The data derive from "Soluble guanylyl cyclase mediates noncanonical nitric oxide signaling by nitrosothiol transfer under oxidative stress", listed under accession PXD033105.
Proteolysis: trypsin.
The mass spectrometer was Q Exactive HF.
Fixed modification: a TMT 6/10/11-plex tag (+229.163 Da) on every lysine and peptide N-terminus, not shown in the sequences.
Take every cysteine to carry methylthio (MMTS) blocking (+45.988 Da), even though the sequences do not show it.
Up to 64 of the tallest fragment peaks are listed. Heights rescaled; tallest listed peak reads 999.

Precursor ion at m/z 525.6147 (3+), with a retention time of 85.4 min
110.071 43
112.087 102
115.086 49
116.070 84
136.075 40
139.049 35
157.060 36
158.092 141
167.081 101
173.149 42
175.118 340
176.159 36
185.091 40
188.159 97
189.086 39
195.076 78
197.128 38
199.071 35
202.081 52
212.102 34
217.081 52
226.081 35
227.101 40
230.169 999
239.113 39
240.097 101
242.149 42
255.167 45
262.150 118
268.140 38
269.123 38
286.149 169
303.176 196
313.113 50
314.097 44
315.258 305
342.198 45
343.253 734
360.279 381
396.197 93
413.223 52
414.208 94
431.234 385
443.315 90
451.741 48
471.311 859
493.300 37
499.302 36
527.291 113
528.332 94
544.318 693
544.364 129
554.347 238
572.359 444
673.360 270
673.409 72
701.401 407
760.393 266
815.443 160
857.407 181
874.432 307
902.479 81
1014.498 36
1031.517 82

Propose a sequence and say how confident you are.
  LQTENSELQQR, 0.99

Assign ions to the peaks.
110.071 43 unknown
112.087 102 immonium R-NH3
115.086 49 unknown
116.070 84 unknown
136.075 40 unknown
139.049 35 unknown
157.060 36 unknown
158.092 141 y1-NH3
167.081 101 unknown
173.149 42 unknown
175.118 340 y1
176.159 36 unknown
185.091 40 unknown
188.159 97 unknown
189.086 39 int SE-CO
195.076 78 unknown
197.128 38 unknown
199.071 35 int SE-H2O
202.081 52 int NS
212.102 34 unknown
217.081 52 int SE
226.081 35 unknown
227.101 40 unknown
230.169 999 cleaved tag
239.113 39 unknown
240.097 101 unknown
242.149 42 int LQ
255.167 45 unknown
262.150 118 unknown
268.140 38 unknown
269.123 38 unknown
286.149 169 y2-NH3
303.176 196 y2
313.113 50 unknown
314.097 44 unknown
315.258 305 a1
342.198 45 unknown
343.253 734 b1
360.279 381 unknown
396.197 93 unknown
413.223 52 y3-H2O
414.208 94 y3-NH3
431.234 385 y3
443.315 90 a2
451.741 48 unknown
471.311 859 b2
493.300 37 unknown
499.302 36 unknown
527.291 113 y4-NH3
528.332 94 unknown
544.318 693 y4
544.364 129 a3
554.347 238 b3-H2O
572.359 444 b3
673.360 270 y5
673.409 72 a4
701.401 407 b4
760.393 266 y6
815.443 160 b5
857.407 181 y7-NH3
874.432 307 y7
902.479 81 b6
1014.498 36 b7-NH3
1031.517 82 b7